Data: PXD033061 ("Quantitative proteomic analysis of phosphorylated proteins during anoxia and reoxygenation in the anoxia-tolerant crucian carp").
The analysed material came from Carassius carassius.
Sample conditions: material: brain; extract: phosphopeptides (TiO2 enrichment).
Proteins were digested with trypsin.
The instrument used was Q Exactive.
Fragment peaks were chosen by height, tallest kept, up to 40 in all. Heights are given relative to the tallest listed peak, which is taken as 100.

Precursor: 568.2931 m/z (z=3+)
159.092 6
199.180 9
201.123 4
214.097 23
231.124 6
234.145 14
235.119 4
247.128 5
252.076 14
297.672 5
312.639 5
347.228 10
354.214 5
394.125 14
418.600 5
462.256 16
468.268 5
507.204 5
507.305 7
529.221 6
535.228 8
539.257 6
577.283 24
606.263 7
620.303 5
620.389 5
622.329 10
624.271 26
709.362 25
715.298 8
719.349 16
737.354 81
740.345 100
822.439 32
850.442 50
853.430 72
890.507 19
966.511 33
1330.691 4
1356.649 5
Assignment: LLAAAES[Phospho]HGLSLERR
Estimated confidence: 0.25
Next best: LLAAAESHGLS[Phospho]LERR [0.20]; LIAAAESHGLS[Phospho]LERR [0.20]
Neutral mass: 1701.857 Da
Peak annotations, assuming the first:
199.18: a2+